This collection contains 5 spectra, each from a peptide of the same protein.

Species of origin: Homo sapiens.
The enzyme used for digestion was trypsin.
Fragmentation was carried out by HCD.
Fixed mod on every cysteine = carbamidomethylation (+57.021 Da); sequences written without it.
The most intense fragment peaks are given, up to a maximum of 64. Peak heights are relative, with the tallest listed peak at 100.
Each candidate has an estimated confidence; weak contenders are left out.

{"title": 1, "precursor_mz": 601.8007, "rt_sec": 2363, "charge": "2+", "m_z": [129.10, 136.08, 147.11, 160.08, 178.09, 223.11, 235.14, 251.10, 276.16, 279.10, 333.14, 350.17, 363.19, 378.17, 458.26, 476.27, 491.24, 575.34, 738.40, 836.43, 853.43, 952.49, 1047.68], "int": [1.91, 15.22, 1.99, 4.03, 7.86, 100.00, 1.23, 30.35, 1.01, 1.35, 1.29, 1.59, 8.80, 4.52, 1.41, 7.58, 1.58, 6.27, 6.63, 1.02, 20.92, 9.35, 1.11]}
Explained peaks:
147.11,y1 +K
276.16,y2 +E
363.19,y3 +S
476.27,y4 +L
575.34,y5 +V
738.40,y6 +Y
853.43,y7 +N[+0.9840]
952.49,y8 +V
251.10,b2 +SY
350.17,b3 +V
129.10,y1-H2O
458.26,y4-H2O
223.11,a2
279.10,int N[+0.9840]Y
378.17,int YVN[+0.9840]
136.08,Imm-Y
Likeliest peptide: SYVN[+0.9840]YVLSEK, 0.99

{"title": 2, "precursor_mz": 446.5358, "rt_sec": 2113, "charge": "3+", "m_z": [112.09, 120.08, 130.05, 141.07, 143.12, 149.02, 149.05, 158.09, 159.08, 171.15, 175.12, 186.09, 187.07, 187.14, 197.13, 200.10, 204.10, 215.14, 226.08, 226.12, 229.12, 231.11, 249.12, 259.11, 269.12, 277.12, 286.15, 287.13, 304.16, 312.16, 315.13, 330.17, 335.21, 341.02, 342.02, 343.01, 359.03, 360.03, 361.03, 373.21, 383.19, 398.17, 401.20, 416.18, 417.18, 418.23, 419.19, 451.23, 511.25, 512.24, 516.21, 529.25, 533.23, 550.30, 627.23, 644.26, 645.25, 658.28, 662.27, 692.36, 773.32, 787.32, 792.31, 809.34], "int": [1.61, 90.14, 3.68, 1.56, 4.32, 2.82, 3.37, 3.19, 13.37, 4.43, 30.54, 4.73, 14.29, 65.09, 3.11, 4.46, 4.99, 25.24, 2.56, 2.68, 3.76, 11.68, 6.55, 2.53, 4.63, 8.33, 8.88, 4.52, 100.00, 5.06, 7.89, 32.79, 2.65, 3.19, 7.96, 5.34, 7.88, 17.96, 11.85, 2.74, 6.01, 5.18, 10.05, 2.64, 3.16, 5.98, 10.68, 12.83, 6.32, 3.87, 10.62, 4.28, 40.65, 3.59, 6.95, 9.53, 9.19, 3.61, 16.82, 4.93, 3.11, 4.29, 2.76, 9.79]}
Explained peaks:
175.12,y1 +R
304.16,y2 +E
419.19,y3 +D
533.23,y4 +N
662.27,y5 +E
809.34,y6 +F
215.14,b2 +TL
330.17,b3 +D
401.20,b4 +A
158.09,y1-NH3
286.15,y2-H2O
287.13,y2-NH3
516.21,y4-NH3
644.26,y5-H2O
792.31,y6-NH3
197.13,b2-H2O
312.16,b3-H2O
383.19,b4-H2O
511.25,b5-H2O
187.14,a2
373.21,a4
159.08,int DA-CO
187.07,int DA
200.10,int AQ
229.12,int LD
249.12,int FE-CO
259.11,int FE-H2O
277.12,int FE
315.13,int DAQ
112.09,Imm-R-NH3
120.08,Imm-F
Likeliest peptide: TLDAQFENDER, 0.99

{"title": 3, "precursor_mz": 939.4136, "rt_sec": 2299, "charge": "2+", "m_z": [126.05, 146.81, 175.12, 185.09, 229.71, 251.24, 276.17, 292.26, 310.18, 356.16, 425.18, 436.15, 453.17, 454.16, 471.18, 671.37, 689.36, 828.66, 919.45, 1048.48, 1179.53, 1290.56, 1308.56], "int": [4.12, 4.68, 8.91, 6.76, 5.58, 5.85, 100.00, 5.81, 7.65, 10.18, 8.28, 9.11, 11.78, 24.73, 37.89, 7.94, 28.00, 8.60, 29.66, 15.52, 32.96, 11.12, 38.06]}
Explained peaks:
175.12,y1 +R
276.17,y2 +T
689.36,y6
919.45,y8 +TE
1048.48,y9 +E
1179.53,y10 +M
1308.56,y11 +E
185.09,b2 +PS
356.16,b4 +GN
471.18,b5 +D
1290.56,y11-H2O
453.17,b5-H2O
454.16,b5-NH3
Likeliest peptide: PSGNDVEMETEANLDTR, 0.99

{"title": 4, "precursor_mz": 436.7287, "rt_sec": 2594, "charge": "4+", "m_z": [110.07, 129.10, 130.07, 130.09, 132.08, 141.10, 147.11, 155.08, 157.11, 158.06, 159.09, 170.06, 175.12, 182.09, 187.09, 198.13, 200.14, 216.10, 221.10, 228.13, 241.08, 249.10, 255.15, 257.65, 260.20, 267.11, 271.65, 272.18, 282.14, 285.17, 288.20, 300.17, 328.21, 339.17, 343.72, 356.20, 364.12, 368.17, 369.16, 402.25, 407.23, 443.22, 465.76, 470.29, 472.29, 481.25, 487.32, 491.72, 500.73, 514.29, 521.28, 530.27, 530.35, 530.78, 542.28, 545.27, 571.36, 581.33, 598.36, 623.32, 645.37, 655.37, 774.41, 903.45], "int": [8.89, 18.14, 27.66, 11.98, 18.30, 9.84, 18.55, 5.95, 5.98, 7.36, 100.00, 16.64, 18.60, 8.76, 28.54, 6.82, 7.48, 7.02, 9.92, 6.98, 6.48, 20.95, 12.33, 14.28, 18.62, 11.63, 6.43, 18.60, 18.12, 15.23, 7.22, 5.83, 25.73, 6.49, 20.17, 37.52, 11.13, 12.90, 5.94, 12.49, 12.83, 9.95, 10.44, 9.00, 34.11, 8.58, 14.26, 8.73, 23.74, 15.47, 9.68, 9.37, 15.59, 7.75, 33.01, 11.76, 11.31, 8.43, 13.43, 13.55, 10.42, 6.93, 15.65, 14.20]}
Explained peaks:
175.12,y1 +R
288.20,y2 +L
402.25,y3 +N
645.37,y5 +DK
774.41,y6 +E
903.45,y7 +E
545.27,y8 2+ +W
285.17,b2 +RQ
356.20,b3 +A
542.28,b4 +W
271.65,b4 2+
655.37,b5 +L
157.11,y1-H2O
443.22,y7-H2O 2+
328.21,a3
514.29,a4
159.09,Imm-W
Likeliest peptide: RQAWLWEEDKNLR, 0.99

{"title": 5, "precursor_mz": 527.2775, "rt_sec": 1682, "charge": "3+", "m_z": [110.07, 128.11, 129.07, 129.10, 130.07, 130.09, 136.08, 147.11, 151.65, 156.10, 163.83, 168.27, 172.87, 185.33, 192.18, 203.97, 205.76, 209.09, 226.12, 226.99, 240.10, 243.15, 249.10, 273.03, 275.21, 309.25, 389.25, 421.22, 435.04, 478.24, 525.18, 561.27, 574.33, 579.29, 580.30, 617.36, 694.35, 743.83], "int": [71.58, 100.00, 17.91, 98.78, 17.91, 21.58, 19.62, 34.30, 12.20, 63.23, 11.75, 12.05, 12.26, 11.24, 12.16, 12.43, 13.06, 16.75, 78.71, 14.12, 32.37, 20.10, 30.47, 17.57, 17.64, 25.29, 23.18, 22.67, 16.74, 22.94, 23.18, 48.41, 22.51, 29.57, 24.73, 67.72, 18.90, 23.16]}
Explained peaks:
147.11,y1 +K
275.21,y2 +K
389.25,y3 +N
617.36,y5 +DL
580.30,y10 2+
156.10,b1 +[+42.0106]-L
421.22,b3 +QH
478.24,b4 +G
579.29,b5 +T
129.10,y1-H2O
130.09,y1-NH3
561.27,b5-H2O
128.11,a1
243.15,int NK
110.07,Imm-H
Likeliest peptide: [+42.0106]-LQHGTQQQDLNKK, 0.99

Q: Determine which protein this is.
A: Telomeric repeat-binding factor 1 (TERF1, P54274).

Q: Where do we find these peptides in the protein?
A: TLDAQFENDER (137-147), SYVNYVLSEK (242-251), PSGNDVEMETEANLDTR (278-294), LQHGTQQQDLNKK (326-338), RQAWLWEEDKNLR (380-392).

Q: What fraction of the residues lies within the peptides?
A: They cover 15% of the protein, 64 of its 439 residues.